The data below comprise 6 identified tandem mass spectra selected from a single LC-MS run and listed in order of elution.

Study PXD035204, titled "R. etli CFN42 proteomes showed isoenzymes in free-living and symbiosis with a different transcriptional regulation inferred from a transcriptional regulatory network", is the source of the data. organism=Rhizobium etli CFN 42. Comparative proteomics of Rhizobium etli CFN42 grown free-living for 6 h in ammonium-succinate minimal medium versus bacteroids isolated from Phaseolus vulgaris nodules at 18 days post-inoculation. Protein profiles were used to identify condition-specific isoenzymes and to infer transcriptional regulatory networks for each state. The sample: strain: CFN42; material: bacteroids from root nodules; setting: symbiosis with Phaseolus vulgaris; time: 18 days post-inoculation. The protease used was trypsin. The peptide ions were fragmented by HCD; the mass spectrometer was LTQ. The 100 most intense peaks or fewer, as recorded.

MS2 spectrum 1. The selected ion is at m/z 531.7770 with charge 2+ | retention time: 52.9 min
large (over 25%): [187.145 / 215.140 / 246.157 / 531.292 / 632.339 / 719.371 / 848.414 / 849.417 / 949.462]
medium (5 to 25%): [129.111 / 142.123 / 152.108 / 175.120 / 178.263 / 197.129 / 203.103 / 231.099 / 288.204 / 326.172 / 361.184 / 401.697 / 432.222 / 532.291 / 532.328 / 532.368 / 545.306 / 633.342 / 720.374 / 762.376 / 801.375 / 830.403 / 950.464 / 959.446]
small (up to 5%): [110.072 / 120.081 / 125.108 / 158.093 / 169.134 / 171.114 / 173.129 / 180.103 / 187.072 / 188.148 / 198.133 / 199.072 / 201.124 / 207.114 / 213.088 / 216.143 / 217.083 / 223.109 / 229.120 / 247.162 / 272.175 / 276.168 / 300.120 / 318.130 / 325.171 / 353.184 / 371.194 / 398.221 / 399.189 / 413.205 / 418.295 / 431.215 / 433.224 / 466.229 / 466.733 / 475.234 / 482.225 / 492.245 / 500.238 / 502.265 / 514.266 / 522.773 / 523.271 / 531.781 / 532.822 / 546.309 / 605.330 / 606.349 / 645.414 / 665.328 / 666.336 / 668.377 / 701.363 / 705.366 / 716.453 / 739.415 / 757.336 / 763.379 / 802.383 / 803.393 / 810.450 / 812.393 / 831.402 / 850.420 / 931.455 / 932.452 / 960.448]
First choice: LTESSLADAR
How sure: confident, 99%
Not ruled out: none
Theoretical neutral mass: 1061.5353 Da | Cleavages seen: 9 of 9 | Order not fixed by the main ion series: none
Fragment ions:
848.414 → y8+
719.371 → y7+
246.157 → y2+
187.145 → a2+
949.462 → y9+
849.417 → y8+ M+1
632.339 → y6+
215.140 → b2+
197.129 → b2-H2O+
432.222 → y4+
720.374 → y7+ M+1
545.306 → y5+
950.464 → y9+ M+1
326.172 → b3-H2O+
175.120 → y1+
830.403 → y8-H2O+
231.099 → internal TE
361.184 → y3+
203.103 → internal TE-CO
633.342 → y6+ M+1
831.402 → y8-H2O+ M+1
522.773 → precursor-H2O++
931.455 → y9-H2O+
546.309 → y5+ M+1
466.229 → y9-H2O++
213.088 → internal TE-H2O
531.781 → precursor++
433.224 → y4+ M+1
247.162 → y2+ M+1
318.130 → internal TES
701.363 → y7-H2O+
523.271 → precursor-H2O++ M+1
371.194 → internal LADA
188.148 → a2+ M+1
217.083 → internal ES
201.124 → internal SL
216.143 → b2+ M+1
300.120 → internal TES-H2O
466.733 → y9-H2O++ M+1
187.072 → internal AD
850.420 → y8+ M+2
413.205 → b4-H2O+
475.234 → y9++
932.452 → y9-H2O+ M+1
500.238 → b5-H2O+
431.215 → b4+
199.072 → internal ES-H2O
198.133 → b2-H2O+ M+1
158.093 → y1-NH3+
173.129 → internal SL-CO

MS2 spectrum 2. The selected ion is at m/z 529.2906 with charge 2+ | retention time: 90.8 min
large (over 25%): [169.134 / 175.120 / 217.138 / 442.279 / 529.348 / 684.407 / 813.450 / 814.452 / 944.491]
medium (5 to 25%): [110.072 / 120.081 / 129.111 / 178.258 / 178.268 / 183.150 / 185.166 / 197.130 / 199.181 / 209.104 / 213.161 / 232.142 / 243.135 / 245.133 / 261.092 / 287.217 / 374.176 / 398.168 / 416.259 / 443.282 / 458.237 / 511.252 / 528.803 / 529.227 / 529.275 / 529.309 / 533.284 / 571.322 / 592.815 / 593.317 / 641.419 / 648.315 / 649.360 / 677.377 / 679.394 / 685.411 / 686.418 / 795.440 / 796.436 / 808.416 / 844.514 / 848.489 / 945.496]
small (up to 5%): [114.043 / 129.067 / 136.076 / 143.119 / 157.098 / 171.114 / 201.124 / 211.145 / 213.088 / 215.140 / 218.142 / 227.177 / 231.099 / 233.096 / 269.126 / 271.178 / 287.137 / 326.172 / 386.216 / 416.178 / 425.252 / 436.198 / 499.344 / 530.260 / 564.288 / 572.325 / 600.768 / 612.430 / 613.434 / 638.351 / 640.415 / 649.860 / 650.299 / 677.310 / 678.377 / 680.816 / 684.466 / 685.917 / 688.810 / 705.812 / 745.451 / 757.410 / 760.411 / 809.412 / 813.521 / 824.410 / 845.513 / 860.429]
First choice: IMELEPAVR
How sure: confident, 99%
Not ruled out: none
Theoretical neutral mass: 1056.5638 Da | Cleavages seen: 6 of 8 | Order not fixed by the main ion series: P6-V8
Fragment ions:
813.450 → y7+
217.138 → a2+
442.279 → y4+
684.407 → y6+
814.452 → y7+ M+1
944.491 → y8+
175.120 → y1+
245.133 → b2+
571.322 → y5+
685.411 → y6+ M+1
374.176 → b3+
945.496 → y8+ M+1
443.282 → y4+ M+1
261.092 → internal ME
686.418 → y6+ M+2
795.440 → y7-H2O+
243.135 → internal EL
233.096 → internal ME-CO
143.119 → internal AV-CO
215.140 → internal EL-CO
218.142 → a2+ M+1
572.325 → y5+ M+1
425.252 → y4-NH3+
171.114 → internal AV

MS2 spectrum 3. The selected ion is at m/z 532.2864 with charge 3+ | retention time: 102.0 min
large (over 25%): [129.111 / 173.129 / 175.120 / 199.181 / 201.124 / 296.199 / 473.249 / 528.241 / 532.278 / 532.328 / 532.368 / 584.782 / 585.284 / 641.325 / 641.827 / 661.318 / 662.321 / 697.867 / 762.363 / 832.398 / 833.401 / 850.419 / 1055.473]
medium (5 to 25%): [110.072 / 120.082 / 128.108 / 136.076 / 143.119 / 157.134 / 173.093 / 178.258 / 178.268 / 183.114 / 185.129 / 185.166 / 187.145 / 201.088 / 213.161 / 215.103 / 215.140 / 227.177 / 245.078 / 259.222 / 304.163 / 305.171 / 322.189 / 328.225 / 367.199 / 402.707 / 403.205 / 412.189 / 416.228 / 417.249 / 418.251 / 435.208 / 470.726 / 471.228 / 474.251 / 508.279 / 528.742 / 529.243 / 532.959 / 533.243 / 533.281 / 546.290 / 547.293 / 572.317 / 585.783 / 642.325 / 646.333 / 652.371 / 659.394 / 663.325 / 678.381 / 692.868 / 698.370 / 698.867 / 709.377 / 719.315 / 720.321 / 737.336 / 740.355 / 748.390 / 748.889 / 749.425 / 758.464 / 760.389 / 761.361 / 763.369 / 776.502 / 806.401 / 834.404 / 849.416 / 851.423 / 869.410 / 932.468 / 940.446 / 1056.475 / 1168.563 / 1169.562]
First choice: VTLLIDAC(cam)HVGPGSR
How sure: confident, 99%
Not ruled out: none
Theoretical neutral mass: 1593.8297 Da | Cleavages seen: 12 of 14 | Order not fixed by the main ion series: P12-S14
Fragment ions:
584.782 → y11++
473.249 → y5+
641.325 → y12++
175.120 → y1+
528.241 → y10++
1055.473 → y10+
585.284 → y11++ M+1
697.867 → y13++
296.199 → b3-H2O+
173.129 → a2+
201.124 → b2+
641.827 → y12++ M+1
572.317 → y6+
528.742 → y10++ M+1
709.377 → y7+
698.370 → y13++ M+1
470.726 → y9++
1168.563 → y11+
748.390 → y14++
1056.475 → y10+ M+1
869.410 → y8+
183.114 → b2-H2O+
110.072 → imm. H
940.446 → y9+
642.325 → y12++ M+2
748.889 → y14++ M+1
1169.562 → y11+ M+1
585.783 → y11++ M+2
435.208 → y8++
416.228 → y4+
698.867 → y13++ M+2
471.228 → y9++ M+1
474.251 → y5+ M+1
328.225 → internal TLL
529.243 → y10++ M+2
Probably mixed in: LNRFDDAVDELER, 3+, precursor 531.26. Ions: y2+ 304.163, y3+ 417.249, y4+ 546.290, b5+ 646.333, y5+ 661.318, y6+ 760.389, b6+ 761.361, b7+ 832.398

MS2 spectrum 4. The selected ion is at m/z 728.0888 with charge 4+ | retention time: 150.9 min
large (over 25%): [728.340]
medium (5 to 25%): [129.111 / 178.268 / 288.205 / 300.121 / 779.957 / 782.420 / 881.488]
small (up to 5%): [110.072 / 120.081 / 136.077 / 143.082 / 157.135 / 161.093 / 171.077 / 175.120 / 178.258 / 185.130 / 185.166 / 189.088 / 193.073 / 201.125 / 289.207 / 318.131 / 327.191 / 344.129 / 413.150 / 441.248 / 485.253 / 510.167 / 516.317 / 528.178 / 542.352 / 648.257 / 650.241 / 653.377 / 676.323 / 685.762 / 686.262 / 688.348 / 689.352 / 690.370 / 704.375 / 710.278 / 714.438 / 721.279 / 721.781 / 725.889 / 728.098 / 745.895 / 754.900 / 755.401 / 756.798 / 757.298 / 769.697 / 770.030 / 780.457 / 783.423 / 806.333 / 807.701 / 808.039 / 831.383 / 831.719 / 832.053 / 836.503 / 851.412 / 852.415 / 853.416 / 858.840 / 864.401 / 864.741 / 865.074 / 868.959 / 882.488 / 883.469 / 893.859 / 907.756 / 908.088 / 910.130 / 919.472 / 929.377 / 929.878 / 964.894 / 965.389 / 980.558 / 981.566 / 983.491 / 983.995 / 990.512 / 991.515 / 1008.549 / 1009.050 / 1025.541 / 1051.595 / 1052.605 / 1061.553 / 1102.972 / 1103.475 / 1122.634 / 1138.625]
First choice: STQVGDGHDM(ox)DHYAADAAAVVEHLDLR
How sure: confident, 99%
Not ruled out: none
Theoretical neutral mass: 2908.3046 Da | Cleavages seen: 13 of 26 | Order not fixed by the main ion series: S1-T2, Q3-Y13, A15-D16, L24-D25
Fragment ions:
288.205 → y2+
881.488 → y7+
782.420 → y6+
300.121 → b3-NH3+
653.377 → y5+
980.558 → y8+
171.077 → b2-H2O+
882.488 → y7+ M+1
175.120 → y1+
1051.595 → y9+
189.088 → b2+
110.072 → imm. H
721.279 → b13-H2O++
161.093 → a2+
1122.634 → y10+
289.207 → y2+ M+1
783.423 → y6+ M+1
136.077 → imm. Y
1052.605 → y9+ M+1
756.798 → b14-H2O++
757.298 → b14-H2O++ M+1
981.566 → y8+ M+1
725.889 → y14++
516.317 → y4+
441.248 → y7++
721.781 → b13-H2O++ M+1
690.370 → y13++
858.840 → b16++
327.191 → y5++

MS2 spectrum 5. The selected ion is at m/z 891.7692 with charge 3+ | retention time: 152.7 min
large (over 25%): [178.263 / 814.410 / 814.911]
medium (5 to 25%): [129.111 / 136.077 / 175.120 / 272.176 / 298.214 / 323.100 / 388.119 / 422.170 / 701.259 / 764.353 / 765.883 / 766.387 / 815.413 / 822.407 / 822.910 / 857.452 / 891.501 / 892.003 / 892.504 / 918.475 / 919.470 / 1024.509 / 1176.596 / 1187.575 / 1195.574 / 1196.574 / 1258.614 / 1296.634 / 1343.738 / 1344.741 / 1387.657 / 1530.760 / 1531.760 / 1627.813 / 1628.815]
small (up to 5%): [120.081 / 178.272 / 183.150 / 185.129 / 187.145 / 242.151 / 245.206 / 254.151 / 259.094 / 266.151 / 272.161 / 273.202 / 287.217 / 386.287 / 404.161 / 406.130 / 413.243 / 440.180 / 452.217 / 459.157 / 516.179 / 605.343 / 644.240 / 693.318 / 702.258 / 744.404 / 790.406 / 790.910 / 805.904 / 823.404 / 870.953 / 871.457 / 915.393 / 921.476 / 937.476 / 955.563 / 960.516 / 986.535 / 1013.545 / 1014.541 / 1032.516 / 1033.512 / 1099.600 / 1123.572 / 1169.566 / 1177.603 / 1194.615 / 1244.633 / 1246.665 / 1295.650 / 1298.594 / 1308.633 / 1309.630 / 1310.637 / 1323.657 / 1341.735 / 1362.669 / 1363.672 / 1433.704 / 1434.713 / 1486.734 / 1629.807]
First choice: EEM(ox)AGQGITLPPAGEYGVGHIFMPR
How sure: confident, 99%
Not ruled out: none
Theoretical neutral mass: 2672.2727 Da | Cleavages seen: 13 of 24 | Order not fixed by the main ion series: A4-I8, G14-E15, G17-V18, G19-M23
Fragment ions:
814.410 → y15++
814.911 → y15++ M+1
815.413 → y15++ M+2
1627.813 → y15+
388.119 → b3-H2O+
1628.815 → y15+ M+1
1530.760 → y14+
1531.760 → y14+ M+1
175.120 → y1+
765.883 → y14++
701.259 → b7-H2O+
766.387 → y14++ M+1
857.452 → y7+
272.176 → y2+
136.077 → imm. Y
1176.596 → y10+
459.157 → b4-H2O+
1362.669 → y12+
406.130 → b3+
1013.545 → y9+
1629.807 → y15+ M+2
871.457 → y16++ M+1
254.151 → internal GIT-H2O
870.953 → y16++
272.161 → internal GIT
516.179 → b5-H2O+
1177.603 → y10+ M+1
120.081 → imm. F
1014.541 → y9+ M+1
452.217 → internal PPAGE
1433.704 → y13+
266.151 → internal PPA
915.393 → b9-H2O+
259.094 → b2+
1434.713 → y13+ M+1
921.476 → y17++
644.240 → b6-H2O+
1363.672 → y12+ M+1
404.161 → internal M(ox)AGQ
805.904 → y15-NH3++
702.258 → b7-H2O+ M+1

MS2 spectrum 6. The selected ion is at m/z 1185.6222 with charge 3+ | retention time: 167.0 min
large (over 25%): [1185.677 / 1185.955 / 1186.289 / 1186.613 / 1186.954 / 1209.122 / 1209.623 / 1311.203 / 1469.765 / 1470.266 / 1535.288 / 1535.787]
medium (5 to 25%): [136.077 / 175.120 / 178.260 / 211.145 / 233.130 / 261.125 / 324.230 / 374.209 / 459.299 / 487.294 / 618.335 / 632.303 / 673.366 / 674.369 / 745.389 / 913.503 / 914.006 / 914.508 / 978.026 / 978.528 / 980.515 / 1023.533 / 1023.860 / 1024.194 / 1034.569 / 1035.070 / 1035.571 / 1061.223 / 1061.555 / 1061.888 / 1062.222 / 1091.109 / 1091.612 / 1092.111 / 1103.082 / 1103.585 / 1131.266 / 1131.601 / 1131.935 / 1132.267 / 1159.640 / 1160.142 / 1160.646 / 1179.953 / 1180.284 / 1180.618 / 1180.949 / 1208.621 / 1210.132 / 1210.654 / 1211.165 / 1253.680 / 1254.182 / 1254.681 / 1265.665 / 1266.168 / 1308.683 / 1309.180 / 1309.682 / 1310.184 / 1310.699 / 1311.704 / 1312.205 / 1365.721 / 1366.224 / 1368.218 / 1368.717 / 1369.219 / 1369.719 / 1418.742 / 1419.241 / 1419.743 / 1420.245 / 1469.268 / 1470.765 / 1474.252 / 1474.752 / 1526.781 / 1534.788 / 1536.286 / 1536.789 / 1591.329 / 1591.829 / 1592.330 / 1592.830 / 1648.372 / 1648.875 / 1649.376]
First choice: YPILMTTDNSTHILEPIVQIYARPDEQLAGR
How sure: confident, 99%
Not ruled out: none
Theoretical neutral mass: 3553.8239 Da | Cleavages seen: 15 of 30 | Order not fixed by the main ion series: D8-N9, S10-T11, P16-D25, E26-G30
Fragment ions:
1469.765 → y26++ M+1
1470.266 → y26++ M+2
1535.787 → y27++ M+2
1535.288 → y27++ M+1
1035.070 → y18++ M+1
1419.241 → y25++ M+1
914.006 → y16++ M+1
1180.618 → precursor-NH3+++ M+2
913.503 → y16++
1180.284 → precursor-NH3+++ M+1
1160.142 → y20++ M+1
1419.743 → y25++ M+2
1131.601 → b20-H2O++
673.366 → y6+
1034.569 → y18++
1061.888 → y28+++ M+2
1061.555 → y28+++ M+1
1368.717 → y24++ M+1
1536.286 → y27++ M+3
1591.829 → y28++ M+1
1592.330 → y28++ M+2
1469.268 → y26++
1534.788 → y27++
1470.765 → y26++ M+3
261.125 → b2+
1180.949 → precursor-NH3+++ M+3
374.209 → b3+
1091.612 → y19++ M+1
1369.219 → y24++ M+2
1179.953 → precursor-NH3+++
487.294 → b4+
1254.182 → y22++ M+1
324.230 → internal PIL
1035.571 → y18++ M+2
1159.640 → y20++
1091.109 → y19++
914.508 → y16++ M+2
1062.222 → y28+++ M+3
1254.681 → y22++ M+2
1418.742 → y25++
136.077 → imm. Y
1160.646 → y20++ M+2
175.120 → y1+
1420.245 → y25++ M+3
1253.680 → y22++
1092.111 → y19++ M+2
233.130 → a2+
459.299 → a4+
978.528 → y17++ M+1
1592.830 → y28++ M+3
1368.218 → y24++
1591.329 → y28++
211.145 → internal PI
674.369 → y6+ M+1
978.026 → y17++
1369.719 → y24++ M+3
1023.533 → y9-H2O+
1061.223 → y28+++
618.335 → b5+
1131.266 → y30+++